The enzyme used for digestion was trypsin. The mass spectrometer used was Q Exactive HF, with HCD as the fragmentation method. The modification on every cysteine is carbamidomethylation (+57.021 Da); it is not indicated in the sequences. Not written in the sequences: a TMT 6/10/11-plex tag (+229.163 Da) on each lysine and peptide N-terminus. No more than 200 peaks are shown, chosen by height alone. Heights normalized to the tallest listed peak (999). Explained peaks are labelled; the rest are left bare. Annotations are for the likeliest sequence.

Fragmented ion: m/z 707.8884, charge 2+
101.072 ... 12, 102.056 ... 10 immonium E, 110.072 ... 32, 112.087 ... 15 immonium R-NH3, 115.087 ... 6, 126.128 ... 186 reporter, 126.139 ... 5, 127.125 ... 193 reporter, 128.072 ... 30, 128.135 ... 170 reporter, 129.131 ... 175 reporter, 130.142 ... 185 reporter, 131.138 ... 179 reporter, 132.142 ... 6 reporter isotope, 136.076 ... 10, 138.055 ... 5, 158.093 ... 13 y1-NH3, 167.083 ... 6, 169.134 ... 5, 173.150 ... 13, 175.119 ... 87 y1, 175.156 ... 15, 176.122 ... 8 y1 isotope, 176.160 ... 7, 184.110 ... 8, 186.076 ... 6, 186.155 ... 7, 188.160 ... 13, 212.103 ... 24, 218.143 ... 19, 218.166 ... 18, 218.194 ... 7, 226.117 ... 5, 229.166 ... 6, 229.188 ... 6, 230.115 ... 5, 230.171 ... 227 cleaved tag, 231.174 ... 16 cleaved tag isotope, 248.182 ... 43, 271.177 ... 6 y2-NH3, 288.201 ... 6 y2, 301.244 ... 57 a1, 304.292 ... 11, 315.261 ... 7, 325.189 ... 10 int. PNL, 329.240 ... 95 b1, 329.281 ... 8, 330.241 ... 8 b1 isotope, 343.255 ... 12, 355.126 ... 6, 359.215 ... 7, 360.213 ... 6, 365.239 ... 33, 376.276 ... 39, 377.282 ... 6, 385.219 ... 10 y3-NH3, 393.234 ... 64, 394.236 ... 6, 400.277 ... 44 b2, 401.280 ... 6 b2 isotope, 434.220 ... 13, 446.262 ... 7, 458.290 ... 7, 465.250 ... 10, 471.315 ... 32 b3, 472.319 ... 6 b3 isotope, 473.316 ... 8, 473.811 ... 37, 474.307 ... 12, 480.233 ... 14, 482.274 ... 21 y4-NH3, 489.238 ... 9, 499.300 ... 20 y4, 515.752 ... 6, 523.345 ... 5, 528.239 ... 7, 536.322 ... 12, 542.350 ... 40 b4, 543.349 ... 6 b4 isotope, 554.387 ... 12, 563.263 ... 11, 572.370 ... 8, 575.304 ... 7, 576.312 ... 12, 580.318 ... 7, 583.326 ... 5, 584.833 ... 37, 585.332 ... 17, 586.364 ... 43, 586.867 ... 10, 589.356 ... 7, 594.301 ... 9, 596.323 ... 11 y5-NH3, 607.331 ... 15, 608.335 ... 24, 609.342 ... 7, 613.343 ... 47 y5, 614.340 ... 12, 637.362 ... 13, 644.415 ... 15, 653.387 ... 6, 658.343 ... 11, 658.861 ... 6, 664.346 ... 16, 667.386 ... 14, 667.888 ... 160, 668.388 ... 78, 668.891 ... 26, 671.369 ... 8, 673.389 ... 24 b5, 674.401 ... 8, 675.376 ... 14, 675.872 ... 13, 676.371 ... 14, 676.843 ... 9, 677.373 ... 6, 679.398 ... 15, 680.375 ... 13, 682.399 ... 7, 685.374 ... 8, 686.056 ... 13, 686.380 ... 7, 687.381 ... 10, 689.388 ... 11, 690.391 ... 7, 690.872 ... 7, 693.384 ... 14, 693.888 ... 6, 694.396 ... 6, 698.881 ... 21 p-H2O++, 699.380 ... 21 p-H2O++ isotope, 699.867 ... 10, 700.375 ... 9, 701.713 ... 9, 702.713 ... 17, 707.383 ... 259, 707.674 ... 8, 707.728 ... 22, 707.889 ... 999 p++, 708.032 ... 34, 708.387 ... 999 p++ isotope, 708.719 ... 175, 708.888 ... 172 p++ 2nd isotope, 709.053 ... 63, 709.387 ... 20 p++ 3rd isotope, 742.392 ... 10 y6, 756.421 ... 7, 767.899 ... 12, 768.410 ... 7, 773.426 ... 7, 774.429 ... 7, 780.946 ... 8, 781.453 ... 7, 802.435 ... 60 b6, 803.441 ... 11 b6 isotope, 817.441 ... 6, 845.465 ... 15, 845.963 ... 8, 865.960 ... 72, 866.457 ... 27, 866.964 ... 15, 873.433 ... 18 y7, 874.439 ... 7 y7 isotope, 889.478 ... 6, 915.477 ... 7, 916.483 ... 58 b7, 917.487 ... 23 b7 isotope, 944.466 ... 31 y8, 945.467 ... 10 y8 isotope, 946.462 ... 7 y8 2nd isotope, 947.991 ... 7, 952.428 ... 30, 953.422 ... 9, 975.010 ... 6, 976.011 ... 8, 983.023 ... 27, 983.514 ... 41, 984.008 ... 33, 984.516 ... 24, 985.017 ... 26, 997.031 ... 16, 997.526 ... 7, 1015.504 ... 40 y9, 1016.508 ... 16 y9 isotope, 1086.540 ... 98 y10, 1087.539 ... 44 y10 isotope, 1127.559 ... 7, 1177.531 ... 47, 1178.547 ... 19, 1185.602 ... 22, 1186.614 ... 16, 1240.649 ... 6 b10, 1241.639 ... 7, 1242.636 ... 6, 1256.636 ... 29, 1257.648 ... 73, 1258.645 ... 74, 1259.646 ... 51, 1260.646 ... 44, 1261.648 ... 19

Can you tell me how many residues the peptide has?
11 amino acid residues.

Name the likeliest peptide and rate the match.
VAAAMENPNLR - very strong

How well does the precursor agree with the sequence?
The calculated m/z comes out at 707.8873, for an error of +1.5 ppm.

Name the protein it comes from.
Cytosolic iron-sulfur assembly component 2A (Ciao2a, A6J5H6), residues 139 to 149.